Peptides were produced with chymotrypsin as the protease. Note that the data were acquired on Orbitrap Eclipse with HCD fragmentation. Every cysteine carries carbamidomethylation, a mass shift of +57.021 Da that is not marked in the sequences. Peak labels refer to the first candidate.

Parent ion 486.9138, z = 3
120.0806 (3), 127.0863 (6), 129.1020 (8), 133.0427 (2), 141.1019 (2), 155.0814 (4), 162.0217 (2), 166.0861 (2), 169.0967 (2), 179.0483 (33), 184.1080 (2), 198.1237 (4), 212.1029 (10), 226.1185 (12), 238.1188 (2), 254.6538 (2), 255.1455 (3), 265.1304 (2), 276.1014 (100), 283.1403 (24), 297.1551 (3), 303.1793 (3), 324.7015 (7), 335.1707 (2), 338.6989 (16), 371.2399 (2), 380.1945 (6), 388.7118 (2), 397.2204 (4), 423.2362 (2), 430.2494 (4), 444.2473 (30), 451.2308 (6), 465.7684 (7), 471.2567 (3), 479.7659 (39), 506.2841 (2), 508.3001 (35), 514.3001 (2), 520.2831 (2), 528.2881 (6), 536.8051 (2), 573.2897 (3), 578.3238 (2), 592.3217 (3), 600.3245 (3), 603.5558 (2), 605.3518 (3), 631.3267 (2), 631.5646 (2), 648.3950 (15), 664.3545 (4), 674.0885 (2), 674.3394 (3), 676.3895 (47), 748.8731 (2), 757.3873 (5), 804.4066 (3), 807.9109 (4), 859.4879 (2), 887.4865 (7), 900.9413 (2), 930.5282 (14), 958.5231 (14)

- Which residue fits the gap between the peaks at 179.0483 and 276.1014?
  For a gap of 97.0531, the match is proline (P), with residue mass 97.0528.

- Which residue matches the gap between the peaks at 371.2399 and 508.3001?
  The two peaks differ by 137.0602; this matches histidine (H), residue mass 137.0589.

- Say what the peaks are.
  y(1) at 179.0483 | y(2) at 276.1014 | b(3) at 371.2399 | b(4) at 508.3001 | b(4)²⁺ at 254.6538 | b(5) at 605.3518 | b(5)²⁺ at 303.1793 | b(6) at 676.3895 | b(6)²⁺ at 338.6989 | b(8) at 887.4865 | b(8)²⁺ at 444.2473 | b(9) at 958.5231 | b(9)²⁺ at 479.7659 | b(10)²⁺ at 528.2881 | b(11)²⁺ at 592.3217 | b(9)-NH3²⁺ at 471.2567 | a(6) at 648.3950 | a(8) at 859.4879 | a(9) at 930.5282 | PA-CO internal at 141.1019 | PA internal at 169.0967 | PN-CO internal at 184.1080 | PQ-CO internal at 198.1237 | PN internal at 212.1029 | PQ internal at 226.1185 | APN internal at 283.1403 | APQ internal at 297.1551 | PAPN internal at 380.1945 | PAPNA internal at 451.2308 | Imm-C(cam) at 133.0427

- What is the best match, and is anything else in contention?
  RTLHPAPNAPQPC - secure, 99%

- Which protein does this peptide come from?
  1-phosphatidylinositol 4,5-bisphosphate phosphodiesterase delta-3 (PLCD3, Q8N3E9), residues 541 to 553.

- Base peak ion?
  m/z 276.1014: y(2), the last 2 residues (PC), charge 1+.

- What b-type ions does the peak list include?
  b3, b4, b5, b6, b8, b9, b10 and b11.